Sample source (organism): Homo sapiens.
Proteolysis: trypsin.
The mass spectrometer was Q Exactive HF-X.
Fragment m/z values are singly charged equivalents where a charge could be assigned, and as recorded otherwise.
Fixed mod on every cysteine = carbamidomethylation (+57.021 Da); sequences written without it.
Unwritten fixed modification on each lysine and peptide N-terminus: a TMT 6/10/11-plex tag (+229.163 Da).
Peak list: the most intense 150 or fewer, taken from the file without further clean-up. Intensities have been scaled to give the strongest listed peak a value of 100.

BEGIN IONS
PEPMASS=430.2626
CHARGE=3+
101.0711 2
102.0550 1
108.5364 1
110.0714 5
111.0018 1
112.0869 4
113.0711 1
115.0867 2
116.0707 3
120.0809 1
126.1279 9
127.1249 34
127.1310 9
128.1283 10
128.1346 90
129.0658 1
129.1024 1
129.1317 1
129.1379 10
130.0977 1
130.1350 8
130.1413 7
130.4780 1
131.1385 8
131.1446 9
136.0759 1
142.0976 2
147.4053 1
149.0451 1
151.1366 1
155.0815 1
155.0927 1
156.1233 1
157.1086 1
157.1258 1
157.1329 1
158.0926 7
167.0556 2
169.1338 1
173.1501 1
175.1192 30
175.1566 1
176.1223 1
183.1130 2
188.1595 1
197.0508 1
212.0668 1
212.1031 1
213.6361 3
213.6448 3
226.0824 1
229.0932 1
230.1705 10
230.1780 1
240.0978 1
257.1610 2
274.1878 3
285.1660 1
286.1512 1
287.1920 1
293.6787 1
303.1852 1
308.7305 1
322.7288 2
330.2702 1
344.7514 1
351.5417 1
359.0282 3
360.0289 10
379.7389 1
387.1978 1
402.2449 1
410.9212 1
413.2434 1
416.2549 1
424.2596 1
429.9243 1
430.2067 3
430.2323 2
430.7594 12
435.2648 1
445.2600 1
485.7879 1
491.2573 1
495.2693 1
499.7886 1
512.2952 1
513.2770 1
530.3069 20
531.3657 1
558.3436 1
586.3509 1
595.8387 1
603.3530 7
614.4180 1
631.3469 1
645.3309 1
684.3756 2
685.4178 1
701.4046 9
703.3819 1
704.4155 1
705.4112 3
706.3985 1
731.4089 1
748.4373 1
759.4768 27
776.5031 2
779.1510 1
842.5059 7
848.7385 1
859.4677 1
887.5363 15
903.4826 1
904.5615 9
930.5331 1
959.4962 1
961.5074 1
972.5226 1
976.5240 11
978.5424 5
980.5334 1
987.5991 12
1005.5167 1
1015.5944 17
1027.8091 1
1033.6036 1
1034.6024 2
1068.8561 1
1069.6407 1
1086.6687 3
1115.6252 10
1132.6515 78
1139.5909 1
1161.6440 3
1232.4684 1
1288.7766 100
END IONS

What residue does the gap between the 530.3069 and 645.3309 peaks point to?
They sit 115.0240 apart, and that matches aspartate (D) (residue mass 115.0269).

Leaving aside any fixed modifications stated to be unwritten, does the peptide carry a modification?
No.

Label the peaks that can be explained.
mz,ion
175.1192,y1
274.1878,y2
402.2449,y3
530.3069,y4
645.3309,y5
287.1920,b1
322.7288,b2++
759.4768,b3
887.5363,b4
1015.5944,b5
157.1086,y1-H2O
158.0926,y1-NH3
257.1610,y2-NH3
512.2952,y4-H2O
513.2770,y4-NH3
435.2648,b4-H2O++
499.7886,b5-NH3++
987.5991,a5
424.2596,precursor-H2O+++
1288.7766,precursor
101.0711,immonium Q
112.0869,immonium R-NH3
230.1705,whole tag
126.1279,reporter ion
127.1249,reporter ion
127.1310,reporter ion
128.1283,reporter ion
128.1346,reporter ion
129.1317,reporter ion
129.1379,reporter ion
130.1350,reporter ion
130.1413,reporter ion
131.1385,reporter ion
131.1446,reporter ion
176.1223,y1 M+1

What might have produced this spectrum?
GKDQQVR [98%]

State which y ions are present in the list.
y1, y2, y3, y4 and y5.

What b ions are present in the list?
b1, b2, b3, b4 and b5.

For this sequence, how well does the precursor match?
The error is -0.4 ppm, given a calculated m/z of 430.2628.